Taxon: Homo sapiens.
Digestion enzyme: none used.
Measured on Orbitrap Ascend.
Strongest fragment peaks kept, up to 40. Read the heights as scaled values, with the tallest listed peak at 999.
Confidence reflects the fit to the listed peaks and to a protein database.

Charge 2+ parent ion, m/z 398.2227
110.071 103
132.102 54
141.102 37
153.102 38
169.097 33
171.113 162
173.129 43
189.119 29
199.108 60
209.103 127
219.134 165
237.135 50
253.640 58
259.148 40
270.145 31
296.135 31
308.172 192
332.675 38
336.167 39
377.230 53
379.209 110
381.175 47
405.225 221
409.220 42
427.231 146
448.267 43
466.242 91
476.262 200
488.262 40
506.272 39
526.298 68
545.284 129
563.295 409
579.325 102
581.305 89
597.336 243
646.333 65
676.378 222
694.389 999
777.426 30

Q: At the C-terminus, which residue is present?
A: Leucine or isoleucine, i.e. L/I.

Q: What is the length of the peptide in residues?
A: The peptide is 8 residues long.

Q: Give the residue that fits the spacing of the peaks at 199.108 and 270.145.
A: Taking the difference yields 71.037, in agreement with alanine (A), residue mass 71.037.

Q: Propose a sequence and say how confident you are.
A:
#1 TPAVHASL (firm, 99%)

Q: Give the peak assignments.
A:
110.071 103 Imm-H
132.102 54 y1
141.102 37 internal PA-CO
153.102 38 unassigned
169.097 33 internal PA
171.113 162 a2
173.129 43 unassigned
189.119 29 unassigned
199.108 60 b2
209.103 127 internal HA
219.134 165 y2
237.135 50 internal VH
253.640 58 b5++
259.148 40 unassigned
270.145 31 b3
296.135 31 internal HAS
308.172 192 internal AVH
332.675 38 b7++
336.167 39 unassigned
377.230 53 unassigned
379.209 110 internal AVHA
381.175 47 unassigned
405.225 221 internal PAVH
409.220 42 y4-H2O
427.231 146 y4
448.267 43 unassigned
466.242 91 unassigned
476.262 200 internal PAVHA
488.262 40 b5-H2O
506.272 39 b5
526.298 68 y5
545.284 129 unassigned
563.295 409 internal PAVHAS
579.325 102 y6-H2O
581.305 89 unassigned
597.336 243 y6
646.333 65 b7-H2O
676.378 222 y7-H2O
694.389 999 y7
777.426 30 unassigned

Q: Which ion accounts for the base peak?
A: That's y7 at m/z 694.389, in other words the last 7 residues (PAVHASL), charge 1+.

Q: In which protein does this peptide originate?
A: Hemoglobin subunit alpha (HBA1, P69905), residues 119 to 126 (other genes whose proteins hold it: 1).

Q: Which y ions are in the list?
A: y1, y2, y4, y5, y6 and y7.

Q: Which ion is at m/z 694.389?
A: The peak at m/z 694.389 is assigned to y7, which represents the last 7 residues (PAVHASL), charge 1+.